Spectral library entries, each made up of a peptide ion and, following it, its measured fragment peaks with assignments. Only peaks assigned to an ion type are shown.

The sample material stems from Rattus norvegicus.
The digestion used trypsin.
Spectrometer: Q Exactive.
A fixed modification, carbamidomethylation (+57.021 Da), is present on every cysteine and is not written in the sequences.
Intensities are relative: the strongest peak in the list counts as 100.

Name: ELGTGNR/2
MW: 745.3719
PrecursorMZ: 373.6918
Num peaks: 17
131.082 13 GT-CO internal
141.065 7 GT-H2O internal
158.093 5 y_1-NH3
159.076 8 GT internal
175.119 23 y_1
215.140 51 a_2
225.123 21 b_2-H2O
243.623 10 y_5-H2O²⁺
272.134 4 y_2-NH3
289.163 6 y_2
329.154 7 y_3-NH3
346.183 50 y_3
447.227 14 y_4
486.242 20 y_5-H2O
487.230 9 y_5-NH3
504.254 100 y_5
617.337 3 y_6
Reliability: 0.99

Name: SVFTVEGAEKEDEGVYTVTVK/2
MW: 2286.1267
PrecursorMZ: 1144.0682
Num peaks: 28
120.080 59 imm F
129.103 40 y_1-H2O
130.087 20 y_1-NH3
136.075 39 imm Y
147.113 54 y_1
159.112 44 a_2
173.128 28 TV-CO internal
187.107 61 b_2
201.122 33 TV internal
246.182 47 y_2
334.174 46 b_3
347.230 100 y_3
417.216 97 b_4-H2O
435.225 62 b_4
446.294 32 y_4
516.283 59 b_5-H2O
547.341 31 y_5
645.320 19 b_6-H2O
710.409 36 y_6
866.511 20 y_8
995.529 20 y_9
1110.585 16 y_10
1239.614 24 y_11
1367.719 22 y_12
1496.735 20 y_13
1577.718 19 b_15
1624.819 32 y_15
1625.817 41 y_15+i
Reliability: 0.99